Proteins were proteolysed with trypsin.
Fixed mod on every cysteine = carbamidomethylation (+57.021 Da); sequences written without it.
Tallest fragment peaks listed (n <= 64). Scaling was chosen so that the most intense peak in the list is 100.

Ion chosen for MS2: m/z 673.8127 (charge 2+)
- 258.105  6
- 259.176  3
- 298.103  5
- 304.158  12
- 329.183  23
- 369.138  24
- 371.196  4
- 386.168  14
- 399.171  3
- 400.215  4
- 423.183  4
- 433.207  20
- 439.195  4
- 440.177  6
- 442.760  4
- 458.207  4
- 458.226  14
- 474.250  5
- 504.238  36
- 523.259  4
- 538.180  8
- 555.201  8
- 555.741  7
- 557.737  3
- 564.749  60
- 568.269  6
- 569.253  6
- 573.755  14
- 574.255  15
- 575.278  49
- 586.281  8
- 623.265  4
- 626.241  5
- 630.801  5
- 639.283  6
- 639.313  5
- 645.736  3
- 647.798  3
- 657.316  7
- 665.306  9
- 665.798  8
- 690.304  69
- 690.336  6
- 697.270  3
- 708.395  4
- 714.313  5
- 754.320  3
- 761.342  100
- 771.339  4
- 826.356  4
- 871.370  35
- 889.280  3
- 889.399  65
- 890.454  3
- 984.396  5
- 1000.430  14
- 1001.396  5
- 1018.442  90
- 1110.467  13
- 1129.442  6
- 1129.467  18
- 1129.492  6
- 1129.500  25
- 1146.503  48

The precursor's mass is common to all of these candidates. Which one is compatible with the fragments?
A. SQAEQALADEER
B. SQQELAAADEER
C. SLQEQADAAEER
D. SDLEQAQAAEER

C, SLQEQADAAEER. Matched b and y fragment ions: 2 for A, 6 for B, 14 for C and 4 for D.

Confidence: 99%
Marked peaks: 304.158 is y2 | 433.207 is y3 | 504.238 is y4 | 575.278 is y5 | 690.304 is y6 | 761.342 is y7 | 889.399 is y8 | 1018.442 is y9 | 1146.503 is y10 | 573.755 is y10++ | 329.183 is b3 | 458.226 is b4 | 586.281 is b5 | 657.316 is b6 | 1000.430 is y9-H2O | 1129.467 is y10-NH3 | 564.749 is y10-H2O++ | 568.269 is b5-H2O | 569.253 is b5-NH3 | 639.313 is b6-H2O | 826.356 is b8-NH3 | 665.306 is parent-NH3++ | 386.168 is internal-QEQ | 574.255 is y10++ isotope